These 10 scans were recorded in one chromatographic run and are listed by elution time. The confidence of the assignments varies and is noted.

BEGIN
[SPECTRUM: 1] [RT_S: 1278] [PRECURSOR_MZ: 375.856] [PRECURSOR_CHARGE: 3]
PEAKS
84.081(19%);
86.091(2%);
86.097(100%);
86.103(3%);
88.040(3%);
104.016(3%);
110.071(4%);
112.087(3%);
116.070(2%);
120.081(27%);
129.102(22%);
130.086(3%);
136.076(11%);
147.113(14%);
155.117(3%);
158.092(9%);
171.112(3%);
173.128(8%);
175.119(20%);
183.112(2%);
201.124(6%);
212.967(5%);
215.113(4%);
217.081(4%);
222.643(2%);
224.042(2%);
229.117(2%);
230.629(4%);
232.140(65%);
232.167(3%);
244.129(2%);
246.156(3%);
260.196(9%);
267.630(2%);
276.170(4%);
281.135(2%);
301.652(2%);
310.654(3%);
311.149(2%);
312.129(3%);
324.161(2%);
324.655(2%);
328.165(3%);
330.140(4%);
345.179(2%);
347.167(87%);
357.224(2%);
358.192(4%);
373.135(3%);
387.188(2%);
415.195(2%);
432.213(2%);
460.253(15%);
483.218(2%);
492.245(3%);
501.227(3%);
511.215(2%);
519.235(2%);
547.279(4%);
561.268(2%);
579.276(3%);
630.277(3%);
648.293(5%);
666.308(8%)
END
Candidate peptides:
#1 FKTDSSIN(+0.98)GR (0.98)
Bond coverage: 7 of 9; Protein's organism: Bos taurus; Observed mass: 1124.546 Da
Peak annotations: 84.08: imm(K-NH3) | 86.10: imm(L/I) | 88.04: imm(D) | 112.09: imm(R-NH3) | 120.08: imm(F) | 158.09: y1-NH3 | 173.13: SI-CO internal | 175.12: y1 | 183.11: SI-H2O internal | 201.12: SI internal | 215.11: y2-NH3 | 217.08: TD internal | 229.12: IN(+0.98) internal | 230.63: y4++ | 232.14: y2 | 276.17: b2 | 281.14: b5-H2O++ | 324.66: b6-H2O++ | 330.14: y3-NH3 | 345.18: KTD internal | 347.17: y3 | 460.25: y4 | 492.25: b4 | 547.28: y5 | 561.27: b5-H2O | 579.28: b5 | 648.29: b6-H2O | 666.31: b6

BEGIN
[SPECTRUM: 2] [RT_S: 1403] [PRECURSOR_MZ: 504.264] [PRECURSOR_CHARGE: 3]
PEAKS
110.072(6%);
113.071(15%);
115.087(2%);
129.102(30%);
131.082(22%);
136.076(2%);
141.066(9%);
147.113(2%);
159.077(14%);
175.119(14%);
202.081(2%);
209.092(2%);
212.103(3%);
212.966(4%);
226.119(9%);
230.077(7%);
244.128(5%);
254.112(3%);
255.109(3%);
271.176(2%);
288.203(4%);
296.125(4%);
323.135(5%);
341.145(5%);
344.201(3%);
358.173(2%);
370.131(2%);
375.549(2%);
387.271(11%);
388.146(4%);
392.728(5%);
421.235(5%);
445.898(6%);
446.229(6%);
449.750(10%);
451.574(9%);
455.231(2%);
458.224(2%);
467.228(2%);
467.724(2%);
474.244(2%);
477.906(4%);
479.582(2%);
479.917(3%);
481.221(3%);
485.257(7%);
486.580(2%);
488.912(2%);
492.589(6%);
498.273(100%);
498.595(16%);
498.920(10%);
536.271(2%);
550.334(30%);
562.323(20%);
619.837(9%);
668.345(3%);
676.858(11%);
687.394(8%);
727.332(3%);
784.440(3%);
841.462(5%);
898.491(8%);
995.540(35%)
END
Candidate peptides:
#1 GTNDKPGGPHYVLR (0.99)
Bond coverage: 13 of 13; Protein's organism: Bos taurus; Observed mass: 1509.770 Da
Peak annotations: 110.07: imm(H) | 131.08: a2 | 136.08: imm(Y) | 141.07: b2-H2O | 159.08: b2 | 175.12: y1 | 202.08: ND-CO internal | 212.10: PGG internal | 230.08: ND internal | 244.13: DK internal | 255.11: b3-H2O | 271.18: y2-NH3 | 288.20: y2 | 344.20: y5++ | 358.17: NDK internal | 370.13: b4-H2O | 387.27: y3 | 388.15: b4 | 392.73: y6++ | 421.24: y7++ | 449.75: y8++ | 451.57: y12+++ | 485.26: y13+++ | 498.27: y9++ | 498.60: parent-NH3+++ | 550.33: y4 | 562.32: y10++ | 619.84: y11++ | 668.35: y12-NH3++ | 676.86: y12++ | 687.39: y5 | 727.33: b8 | 784.44: y6 | 841.46: y7 | 898.49: y8 | 995.54: y9

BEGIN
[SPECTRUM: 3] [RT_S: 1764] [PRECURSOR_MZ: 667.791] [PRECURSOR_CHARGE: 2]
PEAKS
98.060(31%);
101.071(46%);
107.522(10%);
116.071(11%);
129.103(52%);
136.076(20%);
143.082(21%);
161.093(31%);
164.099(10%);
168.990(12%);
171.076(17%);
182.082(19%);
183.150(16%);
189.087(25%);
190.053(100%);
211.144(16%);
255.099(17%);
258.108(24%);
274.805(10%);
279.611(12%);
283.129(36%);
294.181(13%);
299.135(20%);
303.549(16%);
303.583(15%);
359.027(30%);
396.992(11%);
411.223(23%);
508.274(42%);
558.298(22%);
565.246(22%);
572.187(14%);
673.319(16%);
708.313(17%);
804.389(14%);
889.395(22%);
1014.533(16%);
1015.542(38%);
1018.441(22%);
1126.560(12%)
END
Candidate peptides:
#1 STQESEDFKTY (0.99)
Bond coverage: 8 of 10; Protein's organism: Bos taurus; Observed mass: 1333.567 Da
Peak annotations: 101.07: imm(Q) | 136.08: imm(Y) | 161.09: a2 | 171.08: b2-H2O | 182.08: y1 | 189.09: b2 | 283.13: y2 | 299.14: b3-H2O | 411.22: y3 | 558.30: y4 | 673.32: y5 | 889.40: y7 | 1018.44: y8

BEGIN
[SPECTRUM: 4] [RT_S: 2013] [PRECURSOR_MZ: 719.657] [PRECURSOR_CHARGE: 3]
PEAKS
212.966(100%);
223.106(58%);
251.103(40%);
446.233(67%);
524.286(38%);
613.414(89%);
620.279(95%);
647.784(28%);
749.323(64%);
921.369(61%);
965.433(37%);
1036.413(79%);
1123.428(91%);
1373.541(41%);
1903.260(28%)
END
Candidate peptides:
#1 EKGNIQLSYSDGDEC(+71.04)GGGQK via the M+1 peak (0.90)
Bond coverage: 5 of 19; Protein's organism: Bos taurus; Observed mass: 2155.949 Da (M+1 peak)
Peak annotations: 223.11: SY-CO internal | 251.10: SY internal | 446.23: y5 | 524.29: b5-H2O | 620.28: y6 | 749.32: y7 | 921.37: y9 | 1123.43: y11

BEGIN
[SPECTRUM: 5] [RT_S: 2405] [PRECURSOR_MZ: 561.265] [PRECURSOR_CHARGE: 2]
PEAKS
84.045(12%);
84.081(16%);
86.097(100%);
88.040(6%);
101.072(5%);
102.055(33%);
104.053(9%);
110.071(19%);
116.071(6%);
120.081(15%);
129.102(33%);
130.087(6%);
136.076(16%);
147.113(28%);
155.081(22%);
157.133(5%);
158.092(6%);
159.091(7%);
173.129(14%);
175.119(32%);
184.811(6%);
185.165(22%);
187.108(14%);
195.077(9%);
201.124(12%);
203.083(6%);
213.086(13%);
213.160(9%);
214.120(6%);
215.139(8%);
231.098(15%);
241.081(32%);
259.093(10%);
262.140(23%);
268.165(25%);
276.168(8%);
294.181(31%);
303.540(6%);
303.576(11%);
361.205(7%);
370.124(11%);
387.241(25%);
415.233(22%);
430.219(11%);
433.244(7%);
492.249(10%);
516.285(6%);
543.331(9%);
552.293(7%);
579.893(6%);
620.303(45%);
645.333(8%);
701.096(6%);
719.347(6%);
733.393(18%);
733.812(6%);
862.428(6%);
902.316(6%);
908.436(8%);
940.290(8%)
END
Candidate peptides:
#1 EEELGAMVDK via the M+1 peak (0.99)
Bond coverage: 7 of 9; Protein's organism: Bos taurus; Observed mass: 1120.515 Da (M+1 peak)
Peak annotations: 84.05: imm(E-H2O) | 84.08: imm(K-NH3) | 86.10: imm(L/I) | 88.04: imm(D) | 102.06: a1 | 104.05: imm(M) | 129.10: y1-H2O | 130.09: y1-NH3 | 147.11: y1 | 231.10: a2 | 241.08: b2-H2O | 259.09: b2 | 262.14: y2 | 361.21: y3 | 370.12: b3-H2O | 492.25: y4 | 620.30: y6 | 733.39: y7 | 862.43: y8

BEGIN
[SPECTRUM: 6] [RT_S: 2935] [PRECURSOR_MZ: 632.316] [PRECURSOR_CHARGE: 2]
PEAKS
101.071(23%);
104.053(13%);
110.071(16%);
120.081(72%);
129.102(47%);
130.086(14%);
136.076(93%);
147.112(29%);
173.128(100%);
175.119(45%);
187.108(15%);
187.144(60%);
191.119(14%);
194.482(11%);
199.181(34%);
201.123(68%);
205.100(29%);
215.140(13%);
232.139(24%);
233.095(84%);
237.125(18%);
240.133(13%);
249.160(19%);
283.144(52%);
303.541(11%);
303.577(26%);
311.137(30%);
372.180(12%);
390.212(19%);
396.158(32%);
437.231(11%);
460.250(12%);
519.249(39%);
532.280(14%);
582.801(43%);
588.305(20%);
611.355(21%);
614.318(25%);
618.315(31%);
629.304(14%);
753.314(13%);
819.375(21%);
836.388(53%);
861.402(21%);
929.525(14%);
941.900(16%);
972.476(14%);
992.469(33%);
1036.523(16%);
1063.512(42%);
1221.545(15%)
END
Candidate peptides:
#1 SIAGVW(+31.99)VEASGR (0.90)
Bond coverage: 8 of 11; Protein's organism: Bos taurus; Observed mass: 1262.617 Da
Peak annotations: 173.13: a2 | 175.12: y1 | 201.12: b2 | 232.14: y2 | 390.21: y4 | 519.25: y5 | 618.32: y6 | 819.38: y7-NH3 | 836.39: y7 | 992.47: y9 | 1063.51: y10

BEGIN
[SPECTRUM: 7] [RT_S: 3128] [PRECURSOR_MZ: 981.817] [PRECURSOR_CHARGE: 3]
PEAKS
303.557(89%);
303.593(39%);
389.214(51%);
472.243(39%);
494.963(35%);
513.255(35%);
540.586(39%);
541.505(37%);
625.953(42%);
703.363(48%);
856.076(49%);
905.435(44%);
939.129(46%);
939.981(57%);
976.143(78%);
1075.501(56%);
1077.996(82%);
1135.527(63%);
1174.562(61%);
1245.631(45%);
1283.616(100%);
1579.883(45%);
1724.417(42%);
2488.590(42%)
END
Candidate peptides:
#1 KTFPTVNPSTGDVIC(+71.04)HVAEGDKADVDR via the M+1 peak (0.85)
#2 something else (0.15)
Bond coverage: 7 of 26; Protein's organism: Bos taurus; Observed mass: 2942.429 Da (M+1 peak)
Peak annotations: 389.21: y3 | 703.36: y6 | 856.08: y24+++ | 1075.50: y10 | 1078.00: y20++ | 1174.56: y11 | 1245.63: b12 | 1283.62: y24++

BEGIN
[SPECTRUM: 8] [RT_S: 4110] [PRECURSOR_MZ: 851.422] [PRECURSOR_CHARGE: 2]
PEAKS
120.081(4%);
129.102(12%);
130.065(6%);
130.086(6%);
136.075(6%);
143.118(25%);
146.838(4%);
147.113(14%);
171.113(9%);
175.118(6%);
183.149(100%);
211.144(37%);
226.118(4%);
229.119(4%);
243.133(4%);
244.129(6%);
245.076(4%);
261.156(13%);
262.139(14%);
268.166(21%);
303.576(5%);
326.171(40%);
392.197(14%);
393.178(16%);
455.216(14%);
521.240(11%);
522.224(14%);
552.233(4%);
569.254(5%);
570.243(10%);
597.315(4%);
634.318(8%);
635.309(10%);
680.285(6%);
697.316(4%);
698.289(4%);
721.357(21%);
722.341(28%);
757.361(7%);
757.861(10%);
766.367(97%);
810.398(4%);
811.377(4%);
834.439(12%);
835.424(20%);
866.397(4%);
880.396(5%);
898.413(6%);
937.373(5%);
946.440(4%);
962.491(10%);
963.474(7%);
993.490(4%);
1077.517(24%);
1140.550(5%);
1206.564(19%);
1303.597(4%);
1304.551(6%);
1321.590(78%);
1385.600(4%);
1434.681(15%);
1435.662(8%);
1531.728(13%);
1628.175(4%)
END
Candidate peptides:
#1 GLPIDENQLSLEMN(+0.98)K (0.80)
#2 GLPIDEN(+0.98)QLSLEMNK (0.15)
The fragments leave the site open.
Protein's organism: Bos taurus; Observed mass: 1700.829 Da
Peak annotations for the first candidate: 129.10: y1-H2O | 130.09: y1-NH3 | 143.12: a2 | 147.11: y1 | 171.11: b2 | 183.15: LP-CO internal | 211.14: LP internal | 229.12: ID internal | 243.13: LE internal | 244.13: y2-H2O | 245.08: DE internal | 262.14: y2 | 268.17: b3 | 326.17: PID internal | 393.18: y3 | 455.22: PIDE internal | 522.22: y4 | 569.25: PIDEN internal | 635.31: y5 | 697.32: PIDENQ internal | 721.36: b7-H2O | 722.34: y6 | 757.36: y13-H2O++ | 757.86: y13-NH3++ | 766.37: y13++ | 835.42: y7 | 946.44: y8-NH3 | 962.49: b9-H2O | 963.47: y8 | 1077.52: y9 | 1206.56: y10 | 1303.60: y11-H2O | 1304.55: y11-NH3 | 1321.59: y11 | 1434.68: y12 | 1531.73: y13

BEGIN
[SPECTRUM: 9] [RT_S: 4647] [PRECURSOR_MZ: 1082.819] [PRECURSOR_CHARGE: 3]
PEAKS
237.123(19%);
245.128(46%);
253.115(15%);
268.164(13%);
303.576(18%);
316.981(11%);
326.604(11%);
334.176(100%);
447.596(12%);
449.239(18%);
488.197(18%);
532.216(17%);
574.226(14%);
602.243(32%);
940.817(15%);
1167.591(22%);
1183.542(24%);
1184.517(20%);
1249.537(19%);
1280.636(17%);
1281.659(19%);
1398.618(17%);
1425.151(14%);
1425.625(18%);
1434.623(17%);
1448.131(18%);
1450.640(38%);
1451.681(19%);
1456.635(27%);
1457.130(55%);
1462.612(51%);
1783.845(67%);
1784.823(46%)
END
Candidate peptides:
#1 DSFHSSPASM(+15.99)ASLQPTSSDIYRDPFGN(+0.98)PFA (0.25)
#2 DSFHSSPASM(+15.99)ASLQPTSSDIYRDPFGNPFA via the M+1 peak (0.10)
#3 DSFHSSPASM(+15.99)ASLQ(+0.98)PTSSDIYRDPFGNPFA (0.05)
#4 something else (0.60)
Observed mass: 3245.435 Da
Peak annotations for the first candidate: 237.12: y2 | 245.13: PF internal | 334.18: y3 | 488.20: PTSSD internal | 532.22: b10++ | 574.23: b5 | 602.24: b12-H2O++ | 1184.52: y10 | 1398.62: b14-CH4SO | 1434.62: a14 | 1448.13: b27-H2O++ | 1457.13: b27++ | 1462.61: b14 | 1784.82: y16

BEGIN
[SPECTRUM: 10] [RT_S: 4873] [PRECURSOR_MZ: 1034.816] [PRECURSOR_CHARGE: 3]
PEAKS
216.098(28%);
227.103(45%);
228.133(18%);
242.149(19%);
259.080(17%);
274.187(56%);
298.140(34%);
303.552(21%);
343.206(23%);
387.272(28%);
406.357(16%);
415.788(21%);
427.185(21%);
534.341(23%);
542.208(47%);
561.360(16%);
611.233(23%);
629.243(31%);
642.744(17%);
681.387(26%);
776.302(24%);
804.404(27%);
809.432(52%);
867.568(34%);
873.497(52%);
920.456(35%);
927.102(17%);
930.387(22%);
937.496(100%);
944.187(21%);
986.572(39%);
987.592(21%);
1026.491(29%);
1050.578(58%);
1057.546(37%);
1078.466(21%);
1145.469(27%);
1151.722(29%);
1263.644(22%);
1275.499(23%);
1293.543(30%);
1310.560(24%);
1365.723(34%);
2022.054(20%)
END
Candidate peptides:
#1 TNPFGETEDATFPEAEDSLLQQM(+15.99)FIVR via the M+1 peak (0.90)
Bond coverage: 9 of 26; Protein's organism: Bos taurus; Observed mass: 3101.426 Da (M+1 peak)
Peak annotations: 216.10: b2 | 274.19: y2 | 298.14: PEA internal | 387.27: y3 | 427.19: PEAE internal | 534.34: y4 | 542.21: PEAED internal | 629.24: PEAEDS internal | 809.43: y6 | 873.50: y7-CH4SO | 920.46: y7-NH3 | 937.50: y7 | 1050.58: y8 | 1145.47: b11-H2O | 1293.54: b12-NH3 | 1310.56: b12 | 1365.72: y11

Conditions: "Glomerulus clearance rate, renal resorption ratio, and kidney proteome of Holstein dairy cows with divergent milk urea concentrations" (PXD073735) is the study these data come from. Sample species: Bos taurus. Sample conditions: strain: German Holstein; material: kidney cortex and medulla; medium: total mixed ration, 15% crude protein. The digestion used trypsin. Instrument: Q Exactive HF.